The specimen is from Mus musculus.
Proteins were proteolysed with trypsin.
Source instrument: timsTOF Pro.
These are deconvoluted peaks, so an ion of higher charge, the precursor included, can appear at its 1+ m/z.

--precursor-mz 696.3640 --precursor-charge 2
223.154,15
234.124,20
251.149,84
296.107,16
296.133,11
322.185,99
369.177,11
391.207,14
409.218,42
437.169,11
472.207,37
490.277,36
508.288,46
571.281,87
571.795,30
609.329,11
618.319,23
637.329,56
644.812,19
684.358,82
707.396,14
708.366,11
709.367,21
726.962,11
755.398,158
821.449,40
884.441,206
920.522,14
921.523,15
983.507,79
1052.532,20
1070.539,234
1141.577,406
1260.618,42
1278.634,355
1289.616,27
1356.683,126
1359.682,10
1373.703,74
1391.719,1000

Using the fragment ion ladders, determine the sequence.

From precursor m/z 696.3640 and charge 2+, the neutral mass comes to 1390.713 Da.

y ions in order from the C-terminus, measured from water plus a proton (19.018):
y? 472.207: +453.189 = a gap that this step does not resolve
y? 571.281: +99.074 = V
y? 684.358: +113.077 = L/I
y? 755.398: +71.040 = A
y? 884.441: +129.043 = E
y? 983.507: +99.066 = V
y? 1070.539: +87.032 = S
y? 1141.577: +71.038 = A
y? 1278.634: +137.057 = H
MH+ exceeds the last y ion by 113.09, corresponding to L/I

The b ions, taken from the N-terminus, build up from a proton (1.007):
b2 251.149: +250.142 = a gap (could be H + L/I, in either order)
b3 322.185: +71.036 = A
b4 409.218: +87.033 = S
b5 508.288: +99.070 = V
b6 637.329: +129.041 = E
b7 708.366: +71.037 = A
b8 821.449: +113.083 = L/I
b9 920.522: +99.073 = V
Mass difference, last b ion to MH+ minus H2O: 453.19 = a gap that this step does not resolve

From these steps alone: LHASVEALV<453.189>. L is written for L/I.

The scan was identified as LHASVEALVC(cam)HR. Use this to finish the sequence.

C(cam)HR accounts for the 453.189 gap (calc. 453.191).
Peptide mass: 1390.714 Da (calculated).

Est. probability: 0.99
Peaks accounted for: 223.154 [a2], 251.149 [b2], 296.133 [int HAS], 322.185 [b3], 391.207 [b4-18], 409.218 [b4], 472.207 [y3], 490.277 [b5-18], 508.288 [b5], 571.281 [y4], 637.329 [b6], 684.358 [y5], 708.366 [b7], 755.398 [y6], 821.449 [b8], 884.441 [y7], 920.522 [b9], 921.523 [b9 M+1], 983.507 [y8], 1052.532 [y9-18], 1070.539 [y9], 1141.577 [y10], 1260.618 [y11-18], 1278.634 [y11], 1391.719 [prec]